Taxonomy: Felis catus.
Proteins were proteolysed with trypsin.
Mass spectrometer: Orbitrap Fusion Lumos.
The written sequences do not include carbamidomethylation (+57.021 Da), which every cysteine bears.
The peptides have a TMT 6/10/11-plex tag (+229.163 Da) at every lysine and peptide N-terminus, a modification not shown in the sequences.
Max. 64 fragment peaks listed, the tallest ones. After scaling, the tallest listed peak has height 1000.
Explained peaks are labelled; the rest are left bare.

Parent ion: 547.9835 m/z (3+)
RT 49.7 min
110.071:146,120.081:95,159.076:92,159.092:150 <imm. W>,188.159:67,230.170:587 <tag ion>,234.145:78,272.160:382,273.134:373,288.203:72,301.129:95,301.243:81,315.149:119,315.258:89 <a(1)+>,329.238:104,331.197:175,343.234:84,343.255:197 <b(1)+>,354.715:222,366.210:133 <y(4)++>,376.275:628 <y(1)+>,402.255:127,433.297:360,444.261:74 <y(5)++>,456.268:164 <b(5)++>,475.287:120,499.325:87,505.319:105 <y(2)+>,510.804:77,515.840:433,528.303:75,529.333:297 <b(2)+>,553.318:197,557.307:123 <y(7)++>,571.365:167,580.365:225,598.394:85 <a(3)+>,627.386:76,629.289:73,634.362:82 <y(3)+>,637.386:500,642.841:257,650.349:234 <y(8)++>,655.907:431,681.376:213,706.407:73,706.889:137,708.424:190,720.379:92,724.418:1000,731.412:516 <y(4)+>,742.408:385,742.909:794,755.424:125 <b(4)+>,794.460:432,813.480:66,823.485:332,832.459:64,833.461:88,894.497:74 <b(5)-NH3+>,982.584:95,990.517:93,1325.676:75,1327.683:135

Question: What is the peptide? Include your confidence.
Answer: LWPERPEEK
Confidence: 0.99
Alternatives: none in contention

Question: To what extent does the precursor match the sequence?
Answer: Referenced to the computed m/z of 547.9837, the error is -0.3 ppm.

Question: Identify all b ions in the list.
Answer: b1, b2, b4 and b5.